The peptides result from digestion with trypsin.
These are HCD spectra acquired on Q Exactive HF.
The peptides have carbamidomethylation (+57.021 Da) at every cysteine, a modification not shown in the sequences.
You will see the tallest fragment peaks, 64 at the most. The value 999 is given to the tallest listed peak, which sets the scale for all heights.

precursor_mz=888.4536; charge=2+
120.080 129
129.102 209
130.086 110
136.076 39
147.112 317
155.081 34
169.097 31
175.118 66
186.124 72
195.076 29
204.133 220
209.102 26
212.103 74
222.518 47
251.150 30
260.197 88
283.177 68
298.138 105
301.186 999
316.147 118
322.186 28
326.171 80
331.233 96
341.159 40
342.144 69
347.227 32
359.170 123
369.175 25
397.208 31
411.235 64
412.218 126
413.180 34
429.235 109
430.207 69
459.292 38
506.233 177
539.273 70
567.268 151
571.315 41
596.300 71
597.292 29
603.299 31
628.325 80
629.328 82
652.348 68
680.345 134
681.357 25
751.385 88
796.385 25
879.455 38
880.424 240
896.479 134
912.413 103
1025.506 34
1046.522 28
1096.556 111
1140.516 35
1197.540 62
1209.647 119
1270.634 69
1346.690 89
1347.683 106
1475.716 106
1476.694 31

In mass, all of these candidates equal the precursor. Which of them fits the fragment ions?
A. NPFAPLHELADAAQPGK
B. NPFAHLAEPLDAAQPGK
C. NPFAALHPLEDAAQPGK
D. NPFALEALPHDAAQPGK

Answer: B

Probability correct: 0.99
Peak assignments: y3 at 301.19, y1 at 147.11, b8 at 880.42, y2 at 204.13, y1-H2O at 129.10, b5 at 567.27, y9 at 896.48, b6 at 680.35, immonium F at 120.08, y4-NH3 at 412.22, b3 at 359.17, y12 at 1209.65, y11 at 1096.56, y1-NH3 at 130.09, b13 at 1347.68, b14 at 1475.72, int. AEP at 298.14, y13 at 1346.69, b7 at 751.39, int. PLD at 326.17, b2 at 212.10, y2-H2O at 186.12, int. PLDAAQ at 596.30, a5 at 539.27, b4 at 430.21, b3-NH3 at 342.14, y3-H2O at 283.18, y4-H2O at 411.24, y6 at 571.32, b3-H2O at 341.16, precursor-H2O 2+ at 879.46, int. PG at 155.08, y10 at 1025.51, b4-NH3 at 413.18, int. PLDA at 397.21, b11 2+ at 603.30, int. HL at 251.15, b2-NH3 at 195.08, int. AHL at 322.19, int. AH at 209.10